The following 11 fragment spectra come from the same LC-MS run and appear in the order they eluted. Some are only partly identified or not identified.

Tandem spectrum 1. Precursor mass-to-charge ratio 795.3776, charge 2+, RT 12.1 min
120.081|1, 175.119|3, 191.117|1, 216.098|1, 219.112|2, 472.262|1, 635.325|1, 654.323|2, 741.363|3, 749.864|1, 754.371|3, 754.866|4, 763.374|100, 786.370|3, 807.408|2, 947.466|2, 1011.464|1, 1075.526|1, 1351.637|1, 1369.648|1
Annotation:
mz,ion
175.119,y1
219.112,b2
472.262,y4-NH3
635.325,y5-NH3
807.408,y7-NH3
1011.464,y9-NH3
1351.637,b13-CH4SO
191.117,a2
763.374,precursor-CH4SO(2+)
786.370,precursor-H2O(2+)
120.081,imm(F)
First choice: FASQQGM[Oxidation]TAYGTRR (0.60) or another sequence or form (0.40)
Measured neutral mass: 1588.741 Da

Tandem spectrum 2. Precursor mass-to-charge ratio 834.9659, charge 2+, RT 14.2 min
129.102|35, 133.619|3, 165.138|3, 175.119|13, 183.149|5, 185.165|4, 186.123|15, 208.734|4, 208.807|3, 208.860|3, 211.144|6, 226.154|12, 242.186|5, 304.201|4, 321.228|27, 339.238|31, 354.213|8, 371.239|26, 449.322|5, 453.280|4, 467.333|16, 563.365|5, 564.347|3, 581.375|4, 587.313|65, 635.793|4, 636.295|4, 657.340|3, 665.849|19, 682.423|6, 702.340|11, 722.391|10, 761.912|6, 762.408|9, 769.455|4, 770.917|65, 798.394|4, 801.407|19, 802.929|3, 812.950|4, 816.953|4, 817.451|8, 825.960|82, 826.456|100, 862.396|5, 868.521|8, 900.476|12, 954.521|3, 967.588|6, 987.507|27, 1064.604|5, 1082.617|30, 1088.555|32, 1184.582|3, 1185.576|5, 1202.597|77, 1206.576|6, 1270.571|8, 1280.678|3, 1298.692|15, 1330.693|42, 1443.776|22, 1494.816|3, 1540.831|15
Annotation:
mz,ion
175.119,y1
371.239,y3
587.313,y5
702.340,y6
801.407,y7
900.476,y8
987.507,y9
1088.555,y10
1202.597,y11
1330.693,y12
665.849,y12(2+)
1443.776,y13
722.391,y13(2+)
1540.831,y14
770.917,y14(2+)
226.154,b2
339.238,b3
467.333,b4
581.375,b5
682.423,b6
769.455,b7
868.521,b8
967.588,b9
1082.617,b10
1298.692,b12
1494.816,b14
354.213,y3-NH3
1184.582,y11-H2O
1185.576,y11-NH3
657.340,y12-NH3(2+)
761.912,y14-H2O(2+)
762.408,y14-NH3(2+)
321.228,b3-H2O
449.322,b4-H2O
563.365,b5-H2O
564.347,b5-NH3
1064.604,b10-H2O
1280.678,b12-H2O
825.960,precursor-H2O(2+)
826.456,precursor-NH3(2+)
183.149,int PL-CO
211.144,int PL
242.186,int LK
453.280,int PLKN
First choice: KPLKNTSVVDSEPVR (0.99)
Formula: C72H125N21O24; Intensity explained: 87%; Bonds covered: 12 of 14; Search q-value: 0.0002; Measured neutral mass: 1667.917 Da

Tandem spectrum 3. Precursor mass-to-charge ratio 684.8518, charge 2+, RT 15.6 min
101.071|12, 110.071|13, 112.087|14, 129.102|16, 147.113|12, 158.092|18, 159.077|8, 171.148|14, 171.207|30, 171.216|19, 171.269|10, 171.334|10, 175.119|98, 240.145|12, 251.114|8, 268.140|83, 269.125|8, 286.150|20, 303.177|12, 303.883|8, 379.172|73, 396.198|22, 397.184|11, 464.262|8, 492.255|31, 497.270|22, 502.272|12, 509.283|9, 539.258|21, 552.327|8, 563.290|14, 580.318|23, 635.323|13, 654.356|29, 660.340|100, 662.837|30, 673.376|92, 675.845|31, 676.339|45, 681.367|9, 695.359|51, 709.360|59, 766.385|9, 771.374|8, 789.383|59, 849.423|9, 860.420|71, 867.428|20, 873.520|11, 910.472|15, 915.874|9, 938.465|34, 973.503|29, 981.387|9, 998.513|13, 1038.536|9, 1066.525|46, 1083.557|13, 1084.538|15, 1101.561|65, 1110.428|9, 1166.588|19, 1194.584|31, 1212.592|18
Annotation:
mz,ion
175.119,y1
303.177,y2
502.272,y4
660.340,y6
789.383,y7
860.420,y8
973.503,y9
1101.561,y10
268.140,b2
396.198,b3
509.283,b4
580.318,b5
709.360,b6
766.385,b7
867.428,b8
938.465,b9
1066.525,b10
1194.584,b11
158.092,y1-NH3
286.150,y2-NH3
771.374,y7-H2O
1083.557,y10-H2O
1084.538,y10-NH3
251.114,b2-NH3
379.172,b3-NH3
492.255,b4-NH3
563.290,b5-NH3
849.423,b8-H2O
240.145,a2
552.327,a5
681.367,a6
910.472,a9
1038.536,a10
1166.588,a11
675.845,precursor-H2O(2+)
676.339,precursor-NH3(2+)
159.077,int GT
101.071,imm(Q)
112.087,imm(R-NH3)
First choice: [Gln->pyro-Glu]-QRQLAEGTAQQR (0.99)
Formula: C55H93N21O20; Intensity explained: 71%; Bonds covered: 10 of 11; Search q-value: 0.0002; Measured neutral mass: 1367.689 Da

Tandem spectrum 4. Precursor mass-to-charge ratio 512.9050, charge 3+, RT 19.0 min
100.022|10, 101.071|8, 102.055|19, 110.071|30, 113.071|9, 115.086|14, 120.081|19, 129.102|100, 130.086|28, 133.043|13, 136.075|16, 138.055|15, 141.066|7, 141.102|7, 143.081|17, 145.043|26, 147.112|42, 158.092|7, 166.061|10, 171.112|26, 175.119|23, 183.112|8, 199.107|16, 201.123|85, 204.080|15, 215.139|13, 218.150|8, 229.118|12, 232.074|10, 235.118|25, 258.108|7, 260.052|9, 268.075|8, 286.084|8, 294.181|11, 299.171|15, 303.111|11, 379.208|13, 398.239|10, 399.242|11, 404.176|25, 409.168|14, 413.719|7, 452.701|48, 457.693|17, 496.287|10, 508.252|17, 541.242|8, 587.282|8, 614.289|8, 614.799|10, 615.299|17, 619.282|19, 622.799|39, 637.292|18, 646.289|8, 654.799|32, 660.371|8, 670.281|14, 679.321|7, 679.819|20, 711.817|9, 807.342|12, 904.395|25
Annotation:
mz,ion
147.112,y1
619.282,y10(2+)
654.799,y11(2+)
229.118,b2
129.102,y1-H2O
130.086,y1-NH3
587.282,y10-CH4SO(2+)
622.799,y11-CH4SO(2+)
646.289,y11-NH3(2+)
201.123,a2
299.171,int IAN
303.111,int MNG
110.071,imm(H)
120.081,imm(F)
First choice: DIANRFHM[Oxidation]MNGSK (0.45) or DIANRFHMM[Oxidation]NGSK (0.45)
Positional isomers that this scan does not fully resolve.
Measured neutral mass: 1535.693 Da

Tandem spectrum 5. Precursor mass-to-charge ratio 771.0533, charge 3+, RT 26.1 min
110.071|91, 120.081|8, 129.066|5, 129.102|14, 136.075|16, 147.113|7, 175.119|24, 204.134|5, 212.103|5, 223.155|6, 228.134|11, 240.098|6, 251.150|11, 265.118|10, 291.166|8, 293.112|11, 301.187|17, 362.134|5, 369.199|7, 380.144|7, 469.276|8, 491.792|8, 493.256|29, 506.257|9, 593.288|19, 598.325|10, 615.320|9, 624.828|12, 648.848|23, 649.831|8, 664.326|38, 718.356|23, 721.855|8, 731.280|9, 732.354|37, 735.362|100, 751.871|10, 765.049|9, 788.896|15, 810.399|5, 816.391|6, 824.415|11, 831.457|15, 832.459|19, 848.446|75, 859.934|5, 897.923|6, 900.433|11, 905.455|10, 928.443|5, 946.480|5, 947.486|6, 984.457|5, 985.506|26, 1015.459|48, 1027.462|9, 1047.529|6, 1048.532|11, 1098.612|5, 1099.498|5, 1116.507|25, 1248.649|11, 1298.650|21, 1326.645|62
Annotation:
mz,ion
175.119,y1
369.199,y3
506.257,y4
593.288,y5
664.326,y6
735.362,y7
848.446,y8
985.506,y9
493.256,y9(2+)
598.325,y11(2+)
648.848,y12(2+)
228.134,b2
900.433,b8
1015.459,b9
1116.507,b10
1326.645,b12
732.354,b13(2+)
788.896,b14(2+)
824.415,b15(2+)
859.934,b16(2+)
984.457,y18-NH3(2+)
1298.650,a12
765.049,precursor-H2O(3+)
223.155,int LH-CO
251.150,int LH
110.071,imm(H)
First choice: INVMNRGDDTPLHLAASHGHR (0.99)
Formula: C96H155N35O30S; Intensity explained: 68%; Bonds covered: 12 of 20; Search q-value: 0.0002; Measured neutral mass: 2310.138 Da

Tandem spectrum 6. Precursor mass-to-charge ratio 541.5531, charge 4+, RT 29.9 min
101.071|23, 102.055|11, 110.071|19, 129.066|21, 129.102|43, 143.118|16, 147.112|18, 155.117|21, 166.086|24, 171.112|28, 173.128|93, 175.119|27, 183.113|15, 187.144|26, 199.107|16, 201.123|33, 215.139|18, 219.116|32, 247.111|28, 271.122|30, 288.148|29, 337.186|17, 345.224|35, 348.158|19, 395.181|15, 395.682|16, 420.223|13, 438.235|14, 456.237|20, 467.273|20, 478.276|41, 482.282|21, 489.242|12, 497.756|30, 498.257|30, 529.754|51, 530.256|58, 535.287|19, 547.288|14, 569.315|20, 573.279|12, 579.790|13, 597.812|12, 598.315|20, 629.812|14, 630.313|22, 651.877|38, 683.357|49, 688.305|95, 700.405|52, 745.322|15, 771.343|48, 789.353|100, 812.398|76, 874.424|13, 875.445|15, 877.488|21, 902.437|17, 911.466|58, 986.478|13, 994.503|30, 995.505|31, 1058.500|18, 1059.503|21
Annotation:
mz,ion
147.112,y1
478.276,y4
877.488,y9
651.877,y13(2+)
700.405,y14(2+)
467.273,y14(3+)
129.066,b2
129.102,y1-H2O
101.071,a2
110.071,imm(H)
First choice: GAPTPPAATPPSLKGGLATPPHK (0.90)
Formula: C98H159N27O28; Intensity explained: 16%; Bonds covered: 6 of 22; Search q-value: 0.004; Measured neutral mass: 2162.183 Da
Probably co-isolated: MRPSTDTITVM[Oxidation]VENSHGLR (4+, m/z 540.77): y1 175.119, b2 288.148, y3 345.224, y4 482.282, y5 569.315, b5 573.279, y6 683.357, b6 688.305, b7 789.353, y7 812.398, b8 902.437, y8 911.466, y9 1058.500

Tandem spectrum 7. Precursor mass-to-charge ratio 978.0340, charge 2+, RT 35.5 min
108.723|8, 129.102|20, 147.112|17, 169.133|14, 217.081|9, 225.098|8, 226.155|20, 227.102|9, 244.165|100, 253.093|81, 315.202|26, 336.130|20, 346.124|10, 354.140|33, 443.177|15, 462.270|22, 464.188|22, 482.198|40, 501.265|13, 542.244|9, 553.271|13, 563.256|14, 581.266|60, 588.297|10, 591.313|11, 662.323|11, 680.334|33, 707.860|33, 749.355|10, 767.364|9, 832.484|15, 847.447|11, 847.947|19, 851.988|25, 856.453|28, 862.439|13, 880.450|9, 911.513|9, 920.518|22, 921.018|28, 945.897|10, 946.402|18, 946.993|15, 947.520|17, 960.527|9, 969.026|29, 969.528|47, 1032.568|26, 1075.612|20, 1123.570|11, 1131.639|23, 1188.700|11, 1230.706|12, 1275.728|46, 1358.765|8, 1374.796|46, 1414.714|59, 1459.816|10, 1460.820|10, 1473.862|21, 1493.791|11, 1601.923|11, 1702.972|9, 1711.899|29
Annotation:
mz,ion
147.112,y1
244.165,y2
315.202,y3
462.270,y4
591.313,y5
832.484,y7
947.520,y8
1075.612,y9
1188.700,y10
1275.728,y11
1374.796,y12
1473.862,y13
1601.923,y14
1702.972,y15
851.988,y15(2+)
920.518,y16(2+)
253.093,b2
354.140,b3
482.198,b4
581.266,b5
680.334,b6
767.364,b7
880.450,b8
1123.570,b10
1493.791,b13
1711.899,b15
856.453,b15(2+)
129.102,y1-H2O
226.155,y2-H2O
911.513,y16-H2O(2+)
336.130,b3-H2O
464.188,b4-H2O
563.256,b5-H2O
662.323,b6-H2O
749.355,b7-H2O
862.439,b8-H2O
847.447,b15-H2O(2+)
847.947,b15-NH3(2+)
225.098,a2
553.271,a5
969.026,precursor-H2O(2+)
921.018,y16(2+) iso1
969.528,precursor-H2O(2+) iso1
First choice: DHTQVVSLKDKLEFAPK (0.99)
Formula: C88H143N23O27; Intensity explained: 76%; Bonds covered: 15 of 16; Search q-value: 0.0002; Measured neutral mass: 1954.053 Da

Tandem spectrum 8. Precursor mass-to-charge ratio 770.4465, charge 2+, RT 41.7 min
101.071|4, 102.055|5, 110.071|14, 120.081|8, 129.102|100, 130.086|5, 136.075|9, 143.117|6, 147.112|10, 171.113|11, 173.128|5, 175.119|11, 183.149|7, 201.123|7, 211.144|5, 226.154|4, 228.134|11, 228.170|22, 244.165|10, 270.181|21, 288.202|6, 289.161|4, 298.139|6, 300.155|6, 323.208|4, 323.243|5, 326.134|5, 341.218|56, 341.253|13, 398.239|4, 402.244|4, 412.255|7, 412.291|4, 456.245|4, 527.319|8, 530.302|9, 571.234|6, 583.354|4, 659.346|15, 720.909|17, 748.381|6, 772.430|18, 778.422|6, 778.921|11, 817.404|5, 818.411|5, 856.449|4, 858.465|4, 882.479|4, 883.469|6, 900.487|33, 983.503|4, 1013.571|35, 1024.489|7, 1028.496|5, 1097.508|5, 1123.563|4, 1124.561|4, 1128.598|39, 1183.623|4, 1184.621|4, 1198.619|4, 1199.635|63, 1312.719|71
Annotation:
mz,ion
175.119,y1
289.161,y2
402.244,y3
530.302,y4
659.346,y5
772.430,y6
900.487,y7
1013.571,y8
1128.598,y9
1199.635,y10
1312.719,y11
720.909,y12(2+)
228.170,b2
341.253,b3
412.291,b4
527.319,b5
882.479,y7-H2O
883.469,y7-NH3
211.144,b2-NH3
323.243,b3-H2O
228.134,int LN
300.155,int LAD
101.071,imm(Q)
102.055,imm(E)
First choice: VKLADIQIEQLNR (0.99)
Formula: C67H118N20O21; Intensity explained: 51%; Bonds covered: 12 of 12; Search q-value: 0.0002; Measured neutral mass: 1538.878 Da

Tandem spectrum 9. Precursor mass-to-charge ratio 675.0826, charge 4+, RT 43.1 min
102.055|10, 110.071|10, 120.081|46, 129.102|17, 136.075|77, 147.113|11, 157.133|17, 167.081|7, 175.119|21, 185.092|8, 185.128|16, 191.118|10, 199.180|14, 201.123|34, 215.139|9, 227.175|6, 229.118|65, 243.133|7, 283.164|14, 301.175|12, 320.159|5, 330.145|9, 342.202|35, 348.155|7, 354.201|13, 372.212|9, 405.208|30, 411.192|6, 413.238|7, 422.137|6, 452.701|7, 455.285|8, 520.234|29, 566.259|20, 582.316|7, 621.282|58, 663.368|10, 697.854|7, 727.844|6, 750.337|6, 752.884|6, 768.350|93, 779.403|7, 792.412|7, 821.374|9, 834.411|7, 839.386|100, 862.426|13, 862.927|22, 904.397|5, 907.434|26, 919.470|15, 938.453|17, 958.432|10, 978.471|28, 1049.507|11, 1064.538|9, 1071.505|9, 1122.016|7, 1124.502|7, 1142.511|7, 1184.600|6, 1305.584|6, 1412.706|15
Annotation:
mz,ion
175.119,y1
405.208,y3
520.234,y4
621.282,y5
768.350,y6
839.386,y7
938.453,y8
1122.016,y20(2+)
229.118,b2
342.202,b3
455.285,b4
1412.706,b13
750.337,y6-H2O
821.374,y7-H2O
411.192,y7-H2O(2+)
697.854,b13-H2O(2+)
201.123,a2
157.133,int IA-CO
167.081,int PS-H2O
185.092,int PS
185.128,int IA
199.180,int II-CO
215.139,int EI-CO
227.175,int II
243.133,int EI
320.159,int AFT
330.145,int PSY-H2O
348.155,int PSY
102.055,imm(E)
120.081,imm(F)
136.075,imm(Y)
First choice: VEIIANDQGNRTTPSYVAFTDTER (0.50) or VEILANDQGNRTTPSYVAFTDTER (0.35)
I/L variants: identical fragment masses.
Measured neutral mass: 2696.301 Da

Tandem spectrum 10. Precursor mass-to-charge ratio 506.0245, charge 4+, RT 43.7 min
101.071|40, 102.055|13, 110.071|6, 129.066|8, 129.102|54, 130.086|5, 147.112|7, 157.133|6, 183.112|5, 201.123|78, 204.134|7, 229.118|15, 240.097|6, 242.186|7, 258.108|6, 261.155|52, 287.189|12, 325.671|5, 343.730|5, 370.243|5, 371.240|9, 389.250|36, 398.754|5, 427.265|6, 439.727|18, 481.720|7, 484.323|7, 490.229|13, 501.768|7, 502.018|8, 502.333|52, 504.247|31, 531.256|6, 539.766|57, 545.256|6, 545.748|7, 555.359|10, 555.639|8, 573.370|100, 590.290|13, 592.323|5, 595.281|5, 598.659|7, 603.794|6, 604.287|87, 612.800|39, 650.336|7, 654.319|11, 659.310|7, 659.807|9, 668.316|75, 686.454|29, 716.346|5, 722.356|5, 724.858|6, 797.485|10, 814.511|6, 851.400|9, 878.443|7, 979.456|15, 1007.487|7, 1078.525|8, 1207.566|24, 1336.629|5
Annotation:
mz,ion
147.112,y1
204.134,y2
261.155,y3
389.250,y4
502.333,y5
573.370,y6
287.189,y6(2+)
686.454,y7
343.730,y7(2+)
814.511,y8
555.639,y15(3+)
229.118,b2
650.336,b5
325.671,b5(2+)
878.443,b7
439.727,b7(2+)
1007.487,b8
504.247,b8(2+)
1078.525,b9
539.766,b9(2+)
1207.566,b10
604.287,b10(2+)
668.316,b11(2+)
724.858,b12(2+)
129.102,y1-H2O
130.086,y1-NH3
371.240,y4-H2O
797.485,y8-NH3
531.256,b9-NH3(2+)
595.281,b10-H2O(2+)
659.310,b11-H2O(2+)
659.807,b11-NH3(2+)
716.346,b12-NH3(2+)
201.123,a2
501.768,precursor-NH3(4+)
240.097,int EQ-H2O
242.186,int LK
258.108,int EQ
370.243,int ALKG
101.071,imm(Q)
102.055,imm(E)
110.071,imm(H)
502.018,precursor-NH3(4+) iso1
First choice: DLQHRLDEAEQLALKGGK (0.50) or DLQHRLDEAEQIALKGGK (0.50)
I/L variants: identical fragment masses.
Measured neutral mass: 2020.069 Da

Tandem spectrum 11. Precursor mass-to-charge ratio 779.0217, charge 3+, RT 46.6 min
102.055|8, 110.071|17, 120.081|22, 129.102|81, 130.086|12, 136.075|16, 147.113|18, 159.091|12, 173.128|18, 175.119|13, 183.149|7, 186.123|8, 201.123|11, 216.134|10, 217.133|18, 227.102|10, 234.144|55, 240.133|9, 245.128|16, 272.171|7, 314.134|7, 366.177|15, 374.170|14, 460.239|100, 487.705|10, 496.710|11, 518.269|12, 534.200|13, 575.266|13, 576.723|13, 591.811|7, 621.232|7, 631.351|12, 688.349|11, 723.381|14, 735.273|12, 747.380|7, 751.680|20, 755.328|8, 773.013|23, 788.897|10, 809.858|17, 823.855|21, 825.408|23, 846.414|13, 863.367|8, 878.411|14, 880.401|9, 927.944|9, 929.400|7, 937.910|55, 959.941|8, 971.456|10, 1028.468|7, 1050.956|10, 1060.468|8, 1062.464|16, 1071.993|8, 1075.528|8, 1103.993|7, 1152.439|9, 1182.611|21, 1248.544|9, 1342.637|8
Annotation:
mz,ion
175.119,y1
518.269,y5
631.351,y6
747.380,y13(2+)
878.411,y15(2+)
959.941,y16(2+)
1103.993,y19(2+)
846.414,y15-CH4SO(2+)
927.944,y16-CH4SO(2+)
1071.993,y19-CH4SO(2+)
773.013,precursor-H2O(3+)
102.055,imm(E)
120.081,imm(F)
136.075,imm(Y)
First choice: QSNSYDM[Oxidation]FMRGEEILSGAQR (0.85) or QSNSYDMFM[Oxidation]RGEEILSGAQR (0.05)
Positional isomers that this scan does not fully resolve.
Formula: C96H151N29O35S2; Intensity explained: 17%; Bonds covered: 7 of 19; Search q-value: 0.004; Measured neutral mass: 2334.043 Da

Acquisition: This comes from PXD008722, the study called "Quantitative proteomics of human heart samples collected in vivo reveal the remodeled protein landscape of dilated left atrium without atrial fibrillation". Sample origin: Homo sapiens. Conditions of this sample: material: right atrium biopsy; clinical group: mitral valve regurgitation; fraction: 11. Enzyme used for proteolysis: trypsin. Acquired on Q Exactive with HCD.